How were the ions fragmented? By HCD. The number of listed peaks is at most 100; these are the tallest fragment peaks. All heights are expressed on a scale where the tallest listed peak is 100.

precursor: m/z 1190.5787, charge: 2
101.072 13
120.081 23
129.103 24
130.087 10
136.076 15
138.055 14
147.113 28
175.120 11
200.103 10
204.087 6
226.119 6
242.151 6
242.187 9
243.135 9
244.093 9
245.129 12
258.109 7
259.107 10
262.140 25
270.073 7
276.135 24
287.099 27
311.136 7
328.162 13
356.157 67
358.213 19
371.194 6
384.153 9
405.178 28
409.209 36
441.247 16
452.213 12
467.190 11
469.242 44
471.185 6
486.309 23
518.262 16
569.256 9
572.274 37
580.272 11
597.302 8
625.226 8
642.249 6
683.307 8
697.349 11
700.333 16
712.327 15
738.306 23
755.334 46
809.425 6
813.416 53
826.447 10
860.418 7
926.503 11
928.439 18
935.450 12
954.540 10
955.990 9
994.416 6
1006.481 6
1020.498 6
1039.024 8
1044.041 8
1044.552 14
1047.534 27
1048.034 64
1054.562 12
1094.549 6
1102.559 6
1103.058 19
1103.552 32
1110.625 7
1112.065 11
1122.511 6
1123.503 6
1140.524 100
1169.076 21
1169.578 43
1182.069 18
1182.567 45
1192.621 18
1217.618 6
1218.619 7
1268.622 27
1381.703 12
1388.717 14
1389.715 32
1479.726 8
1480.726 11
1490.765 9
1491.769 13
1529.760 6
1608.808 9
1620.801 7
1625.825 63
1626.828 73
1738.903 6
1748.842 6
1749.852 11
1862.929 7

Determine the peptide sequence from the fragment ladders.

Precursor: m/z 1190.5787; charge: 2+; neutral mass: 2379.143 Da.

y ions, from the C-terminus, starting at water plus a proton (19.018):
y1 147.113: +128.095 = K
y2 262.140: +115.027 = D
y3 409.209: +147.069 = F
y4 572.274: +163.065 = Y
y5 700.333: +128.059 = Q
y6 813.416: +113.083 = L/I
y7 928.439: +115.023 = D
y9 1140.524: +212.085 = a mass that would fit D + P
y10 1268.622: +128.098 = K
y11 1381.703: +113.081 = L/I
y13 1625.825: +244.122 = a mass that would fit F + P, or L/I + M
y14 1738.903: +113.078 = L/I
Last y ion to whole peptide (MH+): 641.25 = an unassigned stretch

b series read N-terminus first; origin at a proton (1.007):
b? 287.099: +286.092 = an unassigned stretch
b? 384.153: +97.054 = P
b? 471.185: +87.032 = S
b? 642.249: +171.064 = a mass that would fit G + N
b? 755.334: +113.085 = L/I

So far the sequence reads <286.092>PS<171.064>L<244.122>LK<212.085>DLQYFDK, with masses in place of the unread parts. Leu and Ile weigh the same, so both are written L.

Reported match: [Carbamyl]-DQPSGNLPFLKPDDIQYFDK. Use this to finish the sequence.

[Carbamyl]-DQ weighs 286.091, for the gap of 286.092.
GN weighs 171.064, for the gap of 171.064.
PF weighs 244.121, for the gap of 244.122.
PD weighs 212.080, for the gap of 212.085.
Its calculated mass is 2379.138 Da, and the precursor gives 2379.143.

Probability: 0.99
What each peak is: 101.072 imm Q, 120.081 imm F, 129.103 y(1)-H2O, 130.087 y(1)-NH3, 136.076 imm Y, 147.113 y(1), 226.119 int QP, 242.151 int IQ, 242.187 int LK, 245.129 int PF, 259.107 a(2), 262.140 y(2), 270.073 b(2)-NH3, 287.099 b(2), 356.157 a(3), 358.213 int LPF, 384.153 b(3), 409.209 y(3), 469.242 int PSGNL, 471.185 b(4), 486.309 int PFLK, 569.256 int PDDIQ, 572.274 y(4), 625.226 b(6)-NH3, 642.249 b(6), 683.307 y(5)-NH3, 700.333 y(5), 738.306 b(7)-NH3, 755.334 b(7), 813.416 y(6), 928.439 y(7), 1039.024 y(18)-NH3++, 1047.534 y(18)++, 1048.034 y(18)++ isotope, 1102.559 y(19)-H2O++, 1103.058 y(19)-NH3++, 1103.552 y(19)-NH3++ isotope, 1122.511 y(9)-H2O, 1123.503 y(9)-NH3, 1140.524 y(9), 1182.069 p-NH3++, 1182.567 p-NH3++ isotope, 1268.622 y(10), 1381.703 y(11), 1608.808 y(13)-NH3, 1625.825 y(13), 1626.828 y(13) isotope, 1738.903 y(14)